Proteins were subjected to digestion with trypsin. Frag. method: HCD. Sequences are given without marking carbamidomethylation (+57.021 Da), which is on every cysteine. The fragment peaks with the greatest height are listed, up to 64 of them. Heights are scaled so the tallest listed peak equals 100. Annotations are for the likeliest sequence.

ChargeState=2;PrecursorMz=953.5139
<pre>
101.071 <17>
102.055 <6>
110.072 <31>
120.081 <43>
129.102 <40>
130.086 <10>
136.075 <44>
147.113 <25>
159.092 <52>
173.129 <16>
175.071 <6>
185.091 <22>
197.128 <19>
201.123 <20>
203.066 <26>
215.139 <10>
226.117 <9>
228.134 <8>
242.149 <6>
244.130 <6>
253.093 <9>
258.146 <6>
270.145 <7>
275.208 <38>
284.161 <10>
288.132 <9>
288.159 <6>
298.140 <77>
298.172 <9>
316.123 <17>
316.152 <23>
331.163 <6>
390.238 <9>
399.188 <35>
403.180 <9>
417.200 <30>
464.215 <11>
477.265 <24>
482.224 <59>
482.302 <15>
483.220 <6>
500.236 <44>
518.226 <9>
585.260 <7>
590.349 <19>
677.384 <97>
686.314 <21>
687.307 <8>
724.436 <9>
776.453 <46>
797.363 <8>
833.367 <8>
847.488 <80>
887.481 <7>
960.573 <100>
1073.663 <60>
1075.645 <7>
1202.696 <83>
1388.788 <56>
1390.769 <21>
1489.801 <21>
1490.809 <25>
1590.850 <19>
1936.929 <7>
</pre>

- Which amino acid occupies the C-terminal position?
  K, that is, lysine.

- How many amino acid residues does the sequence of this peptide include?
  17 amino acid residues.

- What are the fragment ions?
    147.113 y1 +K
  275.208 y2 +K
  390.238 y3 +D
  477.265 y4 +S
  590.349 y5 +L
  677.384 y6 +S
  776.453 y7 +V
  847.488 y8 +A
  960.573 y9 +L
  1073.663 y10 +I
  1202.696 y11 +E
  1388.788 y12 +W
  1489.801 y13 +T
  1590.850 y14 +T
  203.066 b2 +DS
  316.152 b3 +I
  417.200 b4 +T
  833.367 b7 +TWE
  129.102 y1-H2O
  130.086 y1-NH3
  887.481 y16-NH3++
  298.140 b3-H2O
  399.188 b4-H2O
  500.236 b5-H2O
  686.314 b6-H2O
  175.071 a2
  288.159 a3
  173.129 int(SI-CO)
  197.128 int(IT-H2O)
  201.123 int(SI)
  215.139 int(IT)
  244.130 int(DK)
  258.146 int(AVS)
  288.132 int(TW)
  331.163 int(SDK)
  403.180 int(SLSD)
  518.226 int(TTWE)
  102.055 imm(E)
  159.092 imm(W)
  1490.809 y13 iso1

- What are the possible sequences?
  * DSITTWEILAVSLSDKK, 99%

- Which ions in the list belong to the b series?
  b2, b3, b4 and b7.